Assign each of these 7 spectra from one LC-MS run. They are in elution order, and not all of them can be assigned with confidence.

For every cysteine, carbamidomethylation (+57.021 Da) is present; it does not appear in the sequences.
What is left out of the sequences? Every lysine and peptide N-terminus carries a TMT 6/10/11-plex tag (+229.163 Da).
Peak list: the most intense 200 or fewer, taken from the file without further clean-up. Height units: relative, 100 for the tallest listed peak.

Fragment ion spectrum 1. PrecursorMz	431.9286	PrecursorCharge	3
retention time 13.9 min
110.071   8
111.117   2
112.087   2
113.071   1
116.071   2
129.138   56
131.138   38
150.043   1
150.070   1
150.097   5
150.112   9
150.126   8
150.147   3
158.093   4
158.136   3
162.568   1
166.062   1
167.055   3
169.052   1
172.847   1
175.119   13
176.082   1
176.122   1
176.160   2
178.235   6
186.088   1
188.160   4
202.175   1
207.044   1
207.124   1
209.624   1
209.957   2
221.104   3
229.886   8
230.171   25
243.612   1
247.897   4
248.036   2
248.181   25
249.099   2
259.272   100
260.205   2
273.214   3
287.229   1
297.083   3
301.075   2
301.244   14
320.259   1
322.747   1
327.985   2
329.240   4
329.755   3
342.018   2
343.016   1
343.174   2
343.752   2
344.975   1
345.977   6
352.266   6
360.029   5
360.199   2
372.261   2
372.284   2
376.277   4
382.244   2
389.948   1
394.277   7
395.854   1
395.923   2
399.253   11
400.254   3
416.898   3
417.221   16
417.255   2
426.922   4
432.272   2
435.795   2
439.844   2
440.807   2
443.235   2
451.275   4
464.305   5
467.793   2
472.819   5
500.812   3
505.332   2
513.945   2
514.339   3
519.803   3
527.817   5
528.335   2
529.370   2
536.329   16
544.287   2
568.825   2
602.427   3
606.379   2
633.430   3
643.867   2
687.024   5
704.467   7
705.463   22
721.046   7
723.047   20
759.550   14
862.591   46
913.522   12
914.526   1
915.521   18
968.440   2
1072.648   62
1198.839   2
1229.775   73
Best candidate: VKTM[Oxidation]GQR, 50%; something unlisted, 50%
Marked peaks:
ion	m/z
R-17 immonium	112.087
tag reporter	129.138
tag reporter	131.138
y1-17	158.093
y1	175.119
y1 13C	176.122
tag ion	230.171
a1	301.244
b1	329.240
y3-17	343.174
b2(2+)	343.752
y3	360.199
b3(2+)	394.277
y4-64	443.235
b4(2+)	467.793
y5-64	544.287
a3	759.550

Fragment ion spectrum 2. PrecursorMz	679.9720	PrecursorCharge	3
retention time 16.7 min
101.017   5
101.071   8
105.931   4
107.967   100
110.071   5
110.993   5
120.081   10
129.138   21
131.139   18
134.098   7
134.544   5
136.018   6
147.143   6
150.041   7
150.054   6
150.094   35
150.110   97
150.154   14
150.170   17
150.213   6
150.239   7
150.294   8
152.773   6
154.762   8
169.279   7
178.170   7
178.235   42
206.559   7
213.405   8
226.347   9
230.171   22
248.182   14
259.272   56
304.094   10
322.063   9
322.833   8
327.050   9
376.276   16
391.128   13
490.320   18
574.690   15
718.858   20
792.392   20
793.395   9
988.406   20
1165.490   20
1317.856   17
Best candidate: unknown

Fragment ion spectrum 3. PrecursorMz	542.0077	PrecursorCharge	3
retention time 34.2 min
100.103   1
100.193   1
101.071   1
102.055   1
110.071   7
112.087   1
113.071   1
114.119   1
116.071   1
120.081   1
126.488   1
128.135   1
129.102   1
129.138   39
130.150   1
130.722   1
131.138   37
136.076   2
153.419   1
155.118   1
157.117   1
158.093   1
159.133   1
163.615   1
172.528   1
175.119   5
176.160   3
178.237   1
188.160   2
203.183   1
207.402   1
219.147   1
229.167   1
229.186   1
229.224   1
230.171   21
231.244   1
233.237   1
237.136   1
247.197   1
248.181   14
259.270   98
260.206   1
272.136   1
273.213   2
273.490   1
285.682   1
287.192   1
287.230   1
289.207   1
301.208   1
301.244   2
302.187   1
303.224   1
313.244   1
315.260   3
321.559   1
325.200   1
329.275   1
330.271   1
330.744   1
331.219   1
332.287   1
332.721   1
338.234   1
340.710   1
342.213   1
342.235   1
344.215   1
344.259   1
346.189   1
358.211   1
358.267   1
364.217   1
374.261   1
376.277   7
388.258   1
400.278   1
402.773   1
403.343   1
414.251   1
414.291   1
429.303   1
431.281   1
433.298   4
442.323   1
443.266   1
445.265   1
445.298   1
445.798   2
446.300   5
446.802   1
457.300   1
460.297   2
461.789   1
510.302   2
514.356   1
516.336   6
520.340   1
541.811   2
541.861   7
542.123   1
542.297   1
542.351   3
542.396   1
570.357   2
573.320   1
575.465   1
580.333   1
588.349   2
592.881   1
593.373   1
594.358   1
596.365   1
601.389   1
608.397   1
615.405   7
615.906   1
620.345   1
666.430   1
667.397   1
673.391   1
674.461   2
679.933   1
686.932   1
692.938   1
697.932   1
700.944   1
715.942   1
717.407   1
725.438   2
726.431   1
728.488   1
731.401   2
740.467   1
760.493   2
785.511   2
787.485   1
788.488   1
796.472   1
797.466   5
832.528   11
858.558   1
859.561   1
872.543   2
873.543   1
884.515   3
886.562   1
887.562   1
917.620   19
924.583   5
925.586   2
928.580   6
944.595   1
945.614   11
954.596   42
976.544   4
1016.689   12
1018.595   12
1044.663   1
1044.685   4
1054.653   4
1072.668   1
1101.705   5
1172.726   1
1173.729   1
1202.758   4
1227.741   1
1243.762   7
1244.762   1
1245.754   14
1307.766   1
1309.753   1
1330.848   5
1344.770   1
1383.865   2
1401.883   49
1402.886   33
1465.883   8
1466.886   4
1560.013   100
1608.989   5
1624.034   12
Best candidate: TKSGIVGM[Oxidation]K, 85%; something unlisted, 15%
Marked peaks:
ion	m/z
tag reporter	128.135
tag reporter	129.138
tag reporter	131.138
tag ion	230.171
a1	303.224
b1	331.219
y1-18	358.267
y1	376.277
b3(2+)	388.258
y3-64	516.336
y3	580.333
y4-64	615.405
y5-64	728.488
y6-64	785.511
b4	832.528
y7-64	872.543
y7-64 13C	873.543
a5	917.620
b5-17	928.580
b5	945.614
a6	1016.689
b6	1044.685
b7	1101.705

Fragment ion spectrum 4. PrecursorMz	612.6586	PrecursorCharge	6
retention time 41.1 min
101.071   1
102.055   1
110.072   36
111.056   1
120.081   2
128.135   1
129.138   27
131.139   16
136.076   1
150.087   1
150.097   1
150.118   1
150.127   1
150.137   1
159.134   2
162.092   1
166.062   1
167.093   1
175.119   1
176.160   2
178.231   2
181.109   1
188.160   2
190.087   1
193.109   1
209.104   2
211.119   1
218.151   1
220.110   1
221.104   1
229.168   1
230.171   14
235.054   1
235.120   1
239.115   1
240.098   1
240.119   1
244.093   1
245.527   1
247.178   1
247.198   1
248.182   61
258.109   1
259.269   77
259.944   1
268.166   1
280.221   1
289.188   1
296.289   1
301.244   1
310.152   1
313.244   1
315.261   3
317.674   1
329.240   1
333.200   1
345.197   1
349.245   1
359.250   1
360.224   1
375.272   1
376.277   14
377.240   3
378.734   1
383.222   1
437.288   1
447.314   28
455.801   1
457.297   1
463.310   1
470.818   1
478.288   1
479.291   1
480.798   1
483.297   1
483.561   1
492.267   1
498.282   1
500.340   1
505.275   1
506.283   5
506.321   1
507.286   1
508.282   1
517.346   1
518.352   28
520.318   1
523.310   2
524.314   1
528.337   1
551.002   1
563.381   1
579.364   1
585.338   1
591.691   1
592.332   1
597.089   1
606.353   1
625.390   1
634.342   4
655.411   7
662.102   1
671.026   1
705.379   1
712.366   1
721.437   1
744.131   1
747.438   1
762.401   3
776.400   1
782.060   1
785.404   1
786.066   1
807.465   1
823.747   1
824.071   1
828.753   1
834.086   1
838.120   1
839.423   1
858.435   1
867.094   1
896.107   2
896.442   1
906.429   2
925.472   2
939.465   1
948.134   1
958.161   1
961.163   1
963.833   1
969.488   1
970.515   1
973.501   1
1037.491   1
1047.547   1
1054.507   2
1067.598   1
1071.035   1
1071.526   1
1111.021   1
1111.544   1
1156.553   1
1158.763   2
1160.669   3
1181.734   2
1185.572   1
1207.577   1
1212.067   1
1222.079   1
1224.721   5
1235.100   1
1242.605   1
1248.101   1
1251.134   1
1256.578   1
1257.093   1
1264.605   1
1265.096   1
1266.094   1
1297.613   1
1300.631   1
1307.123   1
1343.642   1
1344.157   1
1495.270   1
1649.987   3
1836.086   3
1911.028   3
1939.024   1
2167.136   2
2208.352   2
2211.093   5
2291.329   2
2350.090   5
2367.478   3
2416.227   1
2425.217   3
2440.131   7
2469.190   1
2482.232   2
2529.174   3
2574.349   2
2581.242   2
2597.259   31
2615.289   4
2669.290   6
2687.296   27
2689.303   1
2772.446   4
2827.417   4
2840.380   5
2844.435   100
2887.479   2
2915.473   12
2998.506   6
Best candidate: unidentified

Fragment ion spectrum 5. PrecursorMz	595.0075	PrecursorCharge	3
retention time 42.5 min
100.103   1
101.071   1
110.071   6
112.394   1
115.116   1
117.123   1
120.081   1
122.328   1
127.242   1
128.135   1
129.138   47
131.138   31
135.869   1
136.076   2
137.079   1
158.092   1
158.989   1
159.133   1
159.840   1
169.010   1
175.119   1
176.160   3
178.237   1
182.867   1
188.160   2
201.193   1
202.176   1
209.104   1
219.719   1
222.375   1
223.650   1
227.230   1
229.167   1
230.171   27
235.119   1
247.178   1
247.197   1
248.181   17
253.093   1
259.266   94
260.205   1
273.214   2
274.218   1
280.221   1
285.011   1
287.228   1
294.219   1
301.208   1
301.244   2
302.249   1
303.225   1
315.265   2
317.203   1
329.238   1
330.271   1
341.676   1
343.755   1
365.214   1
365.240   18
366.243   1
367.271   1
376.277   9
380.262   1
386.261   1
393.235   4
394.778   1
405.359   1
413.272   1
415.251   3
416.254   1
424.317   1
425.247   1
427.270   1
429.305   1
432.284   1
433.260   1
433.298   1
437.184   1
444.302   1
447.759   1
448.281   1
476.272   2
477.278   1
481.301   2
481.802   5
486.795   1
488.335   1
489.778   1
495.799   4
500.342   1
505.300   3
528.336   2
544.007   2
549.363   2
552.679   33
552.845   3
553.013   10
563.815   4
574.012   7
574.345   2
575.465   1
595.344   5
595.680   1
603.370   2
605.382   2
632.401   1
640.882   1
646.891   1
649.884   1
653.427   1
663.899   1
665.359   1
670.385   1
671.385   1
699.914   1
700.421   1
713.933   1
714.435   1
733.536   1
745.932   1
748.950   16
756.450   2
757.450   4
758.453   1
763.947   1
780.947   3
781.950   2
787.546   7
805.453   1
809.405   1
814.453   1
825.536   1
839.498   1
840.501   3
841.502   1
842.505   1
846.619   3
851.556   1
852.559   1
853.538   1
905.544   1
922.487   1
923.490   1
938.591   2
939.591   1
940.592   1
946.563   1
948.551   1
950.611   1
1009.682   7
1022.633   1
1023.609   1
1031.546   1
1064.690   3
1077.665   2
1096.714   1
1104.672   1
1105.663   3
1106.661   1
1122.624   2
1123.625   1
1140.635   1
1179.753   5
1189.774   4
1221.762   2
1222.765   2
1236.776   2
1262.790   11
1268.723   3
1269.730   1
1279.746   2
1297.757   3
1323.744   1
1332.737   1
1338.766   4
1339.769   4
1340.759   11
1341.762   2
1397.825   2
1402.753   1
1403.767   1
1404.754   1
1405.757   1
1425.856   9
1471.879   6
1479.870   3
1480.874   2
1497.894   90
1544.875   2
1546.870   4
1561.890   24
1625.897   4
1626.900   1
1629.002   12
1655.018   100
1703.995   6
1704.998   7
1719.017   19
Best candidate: YM[Oxidation]M[Oxidation]SYLKK, 70%; something unlisted, 30%
Marked peaks:
ion	m/z
tag reporter	128.135
tag reporter	129.138
tag reporter	131.138
Y immonium	136.076
Y immonium 13C	137.079
tag ion	230.171
a1	365.240
y5(3+)	366.243
y2(2+)	367.271
y1	376.277
b1	393.235
b2-64	476.272
b2-64 13C	477.278
y2	733.536
y3	846.619
y4	1009.682
y5	1096.714
y6-64	1179.753

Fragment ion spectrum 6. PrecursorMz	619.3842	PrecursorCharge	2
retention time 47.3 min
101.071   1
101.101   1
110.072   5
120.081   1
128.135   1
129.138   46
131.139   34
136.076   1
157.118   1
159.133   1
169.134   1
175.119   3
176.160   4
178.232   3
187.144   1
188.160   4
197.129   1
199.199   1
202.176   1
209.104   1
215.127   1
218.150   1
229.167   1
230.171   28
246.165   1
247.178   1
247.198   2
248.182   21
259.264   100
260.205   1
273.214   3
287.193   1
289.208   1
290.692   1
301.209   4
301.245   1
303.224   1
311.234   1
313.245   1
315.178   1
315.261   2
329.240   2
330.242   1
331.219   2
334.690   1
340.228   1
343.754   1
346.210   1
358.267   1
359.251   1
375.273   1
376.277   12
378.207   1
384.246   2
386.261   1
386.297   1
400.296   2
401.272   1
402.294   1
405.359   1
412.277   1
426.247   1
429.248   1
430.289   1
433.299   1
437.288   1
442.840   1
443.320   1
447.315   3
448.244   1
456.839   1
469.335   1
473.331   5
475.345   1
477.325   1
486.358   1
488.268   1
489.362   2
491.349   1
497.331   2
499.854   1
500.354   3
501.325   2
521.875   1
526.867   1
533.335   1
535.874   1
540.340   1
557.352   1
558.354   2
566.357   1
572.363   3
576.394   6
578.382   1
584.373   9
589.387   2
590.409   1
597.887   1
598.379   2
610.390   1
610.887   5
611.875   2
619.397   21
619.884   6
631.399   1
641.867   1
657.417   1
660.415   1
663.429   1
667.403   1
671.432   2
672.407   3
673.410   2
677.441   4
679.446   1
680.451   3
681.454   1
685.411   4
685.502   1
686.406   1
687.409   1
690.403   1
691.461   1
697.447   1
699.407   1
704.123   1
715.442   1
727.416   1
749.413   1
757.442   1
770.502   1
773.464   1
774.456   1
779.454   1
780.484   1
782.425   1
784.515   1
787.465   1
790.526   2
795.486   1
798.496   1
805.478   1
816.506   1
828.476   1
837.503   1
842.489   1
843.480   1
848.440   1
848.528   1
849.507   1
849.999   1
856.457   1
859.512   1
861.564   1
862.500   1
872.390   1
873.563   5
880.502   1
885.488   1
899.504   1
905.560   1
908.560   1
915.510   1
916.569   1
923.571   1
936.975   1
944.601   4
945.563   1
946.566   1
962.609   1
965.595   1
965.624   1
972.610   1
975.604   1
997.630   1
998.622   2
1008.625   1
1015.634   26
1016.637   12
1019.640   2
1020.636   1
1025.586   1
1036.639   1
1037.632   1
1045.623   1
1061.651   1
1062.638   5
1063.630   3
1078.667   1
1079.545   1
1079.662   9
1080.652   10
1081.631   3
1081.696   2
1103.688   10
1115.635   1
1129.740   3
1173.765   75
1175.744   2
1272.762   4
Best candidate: AM[Oxidation]LTSLK, 90%
Marked peaks:
ion	m/z
tag reporter	128.135
tag reporter	129.138
tag reporter	131.139
tag ion	230.171
a1	273.214
b1	301.209
y1-18	358.267
y1-17	359.251
y1	376.277
b2-64	384.246
b2	448.244
y2	489.362
b3-64	497.331
a3	533.335
y3	576.394
b4-64	598.379
y4-17	660.415
y4	677.441
b5-64	685.411
b5	749.413
y5	790.526
b6-64	798.496
b6	862.500
y6-64	873.563

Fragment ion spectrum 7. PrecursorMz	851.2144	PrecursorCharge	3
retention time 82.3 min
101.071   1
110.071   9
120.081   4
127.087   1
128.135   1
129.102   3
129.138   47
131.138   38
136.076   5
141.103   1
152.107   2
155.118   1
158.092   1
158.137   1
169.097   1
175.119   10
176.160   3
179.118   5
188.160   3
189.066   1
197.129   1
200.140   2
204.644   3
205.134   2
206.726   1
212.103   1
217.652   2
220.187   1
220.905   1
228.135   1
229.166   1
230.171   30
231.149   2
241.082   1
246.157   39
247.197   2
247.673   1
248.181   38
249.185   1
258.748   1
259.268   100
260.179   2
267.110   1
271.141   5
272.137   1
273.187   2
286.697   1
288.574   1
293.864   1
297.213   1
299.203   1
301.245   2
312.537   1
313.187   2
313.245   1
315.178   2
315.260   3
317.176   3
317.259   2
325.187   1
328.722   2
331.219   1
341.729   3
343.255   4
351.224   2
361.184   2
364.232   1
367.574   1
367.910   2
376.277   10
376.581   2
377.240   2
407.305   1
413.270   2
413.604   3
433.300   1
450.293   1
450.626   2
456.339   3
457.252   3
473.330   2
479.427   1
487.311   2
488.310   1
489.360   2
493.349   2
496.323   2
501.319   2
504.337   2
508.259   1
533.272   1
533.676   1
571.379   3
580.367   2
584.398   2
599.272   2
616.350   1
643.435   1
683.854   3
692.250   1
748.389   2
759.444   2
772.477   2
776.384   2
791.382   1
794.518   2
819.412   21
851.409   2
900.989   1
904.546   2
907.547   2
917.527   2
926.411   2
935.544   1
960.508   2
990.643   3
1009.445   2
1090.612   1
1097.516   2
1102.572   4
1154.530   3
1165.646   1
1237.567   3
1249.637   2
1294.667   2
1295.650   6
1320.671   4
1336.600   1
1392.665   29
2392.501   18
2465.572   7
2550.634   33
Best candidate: no reliable match

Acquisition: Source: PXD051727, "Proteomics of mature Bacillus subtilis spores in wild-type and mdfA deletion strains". Taxonomy: Bacillus subtilis PY79. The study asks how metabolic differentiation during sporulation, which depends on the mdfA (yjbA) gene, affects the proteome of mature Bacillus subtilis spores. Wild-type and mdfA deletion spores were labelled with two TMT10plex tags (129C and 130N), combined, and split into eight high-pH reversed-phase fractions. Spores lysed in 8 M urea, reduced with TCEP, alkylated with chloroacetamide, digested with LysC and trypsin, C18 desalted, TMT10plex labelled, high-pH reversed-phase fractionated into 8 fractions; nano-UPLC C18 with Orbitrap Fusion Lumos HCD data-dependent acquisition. Conditions of this sample: strain: PY79; material: mature spores; extract: high pH reversed-phase peptide fraction; fraction: 7. Proteolytic enzyme: trypsin.